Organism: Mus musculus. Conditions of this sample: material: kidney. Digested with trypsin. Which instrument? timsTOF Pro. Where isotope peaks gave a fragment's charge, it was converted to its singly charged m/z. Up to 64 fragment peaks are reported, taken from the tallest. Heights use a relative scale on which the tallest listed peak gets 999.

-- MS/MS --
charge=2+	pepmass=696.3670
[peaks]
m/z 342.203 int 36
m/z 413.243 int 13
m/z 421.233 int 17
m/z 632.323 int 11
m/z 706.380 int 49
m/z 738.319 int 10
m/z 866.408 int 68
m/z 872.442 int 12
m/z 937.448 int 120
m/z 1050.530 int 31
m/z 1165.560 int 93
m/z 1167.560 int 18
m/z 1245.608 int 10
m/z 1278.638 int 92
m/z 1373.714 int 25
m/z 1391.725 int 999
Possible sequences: {"ILDIAC(cam)WVHHK": "confident"}
PTMs: carbamidomethylation on C6; Calculated mass: 1390.7180 Da; Error: +1.1 ppm; Matched intensity: 96%; Bond coverage: 9 of 10; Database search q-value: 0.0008; Protein's organism: Mus musculus
Interpreted peaks: 421.233 -> y3, 706.380 -> y5, 866.408 -> y6, 937.448 -> y7, 1050.530 -> y8, 1165.560 -> y9, 1278.638 -> y10, 342.203 -> b3, 872.442 -> b7, 1245.608 -> b10, 1391.725 -> precursor, 413.243 -> int. LDIA